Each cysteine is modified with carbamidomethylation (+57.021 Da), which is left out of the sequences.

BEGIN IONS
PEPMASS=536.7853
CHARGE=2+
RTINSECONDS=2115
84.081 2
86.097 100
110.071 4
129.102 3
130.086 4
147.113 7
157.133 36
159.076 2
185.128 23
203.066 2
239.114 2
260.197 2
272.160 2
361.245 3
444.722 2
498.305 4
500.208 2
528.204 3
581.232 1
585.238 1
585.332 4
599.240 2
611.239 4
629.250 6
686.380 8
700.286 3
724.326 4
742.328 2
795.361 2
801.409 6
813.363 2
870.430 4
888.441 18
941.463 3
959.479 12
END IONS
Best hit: IASDTSHTIK
Estimated confidence: confident, 99%
Close rivals: n/a
Explained intensity: 90%
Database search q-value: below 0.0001
Peak annotations: 84.081 [immonium K-NH3], 86.097 [immonium L/I], 110.071 [immonium H], 129.102 [y1-H2O+], 130.086 [y1-NH3+], 147.113 [y1+], 157.133 [a2+], 159.076 [internal AS], 185.128 [b2+], 203.066 [internal SD], 239.114 [internal HT], 260.197 [y2+], 272.160 [b3+], 361.245 [y3+], 444.722 [y8++], 498.305 [y4+], 585.332 [y5+], 686.380 [y6+], 795.361 [b8-H2O+], 801.409 [y7+], 870.430 [y8-H2O+], 888.441 [y8+], 941.463 [y9-H2O+], 959.479 [y9+]

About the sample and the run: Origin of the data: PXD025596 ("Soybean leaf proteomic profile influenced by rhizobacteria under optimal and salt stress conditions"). Organism: Glycine max. Recorded for this sample: material: leaf; setting: growth chamber, vermiculite; time: 28 days after planting. Digest: trypsin. What were the spectra measured on? Q Exactive HF.